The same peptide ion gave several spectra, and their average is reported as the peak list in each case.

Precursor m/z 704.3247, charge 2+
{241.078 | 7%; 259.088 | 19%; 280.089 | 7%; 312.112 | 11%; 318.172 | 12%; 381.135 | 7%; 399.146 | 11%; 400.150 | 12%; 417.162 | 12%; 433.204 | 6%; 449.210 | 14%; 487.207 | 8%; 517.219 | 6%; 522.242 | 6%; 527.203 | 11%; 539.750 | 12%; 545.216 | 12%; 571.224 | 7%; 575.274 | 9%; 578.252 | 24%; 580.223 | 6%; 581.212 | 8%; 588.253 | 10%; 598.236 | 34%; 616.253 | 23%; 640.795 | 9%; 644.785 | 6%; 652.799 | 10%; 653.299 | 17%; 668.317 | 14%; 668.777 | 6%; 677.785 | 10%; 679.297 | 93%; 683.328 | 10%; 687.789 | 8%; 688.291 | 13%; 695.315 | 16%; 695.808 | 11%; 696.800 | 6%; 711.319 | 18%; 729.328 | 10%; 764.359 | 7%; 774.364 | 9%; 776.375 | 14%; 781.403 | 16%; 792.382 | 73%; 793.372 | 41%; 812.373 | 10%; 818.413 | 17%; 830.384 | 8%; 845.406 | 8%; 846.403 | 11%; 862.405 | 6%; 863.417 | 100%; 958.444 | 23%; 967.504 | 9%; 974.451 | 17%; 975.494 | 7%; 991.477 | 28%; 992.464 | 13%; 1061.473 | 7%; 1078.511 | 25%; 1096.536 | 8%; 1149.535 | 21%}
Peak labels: 318.17 y3, 449.21 y4, 578.25 y5, 679.30 y6, 792.38 y7, 863.42 y8, 991.48 y9, 1078.51 y10, 539.75 y10(2+), 1149.54 y11, 575.27 y11(2+), 259.09 b2, 417.16 b4, 545.22 b5, 616.25 b6, 729.33 b7, 830.38 b8, 774.36 y7-18, 845.41 y8-18, 846.40 y8-17, 974.45 y9-17, 1061.47 y10-17, 241.08 b2-18, 312.11 b3-18, 399.15 b4-18, 527.20 b5-18, 598.24 b6-18, 711.32 b7-18, 812.37 b8-18, 517.22 a5, 588.25 a6, 695.32 precursor-18(2+), 695.81 precursor-17(2+), 793.37 y7 isotope, 992.46 y9 isotope
Match: EEASQALTEMNGK (almost certain, 99%)
Modified residues: none; Molecular formula: C56H94N16O24S; Calculated mass: 1406.6348 Da; Bond coverage: 9 of 12; Residues the ladder does not order: N11-K13

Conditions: The biological material was derived from Zea mays. Fragmentation used: CID.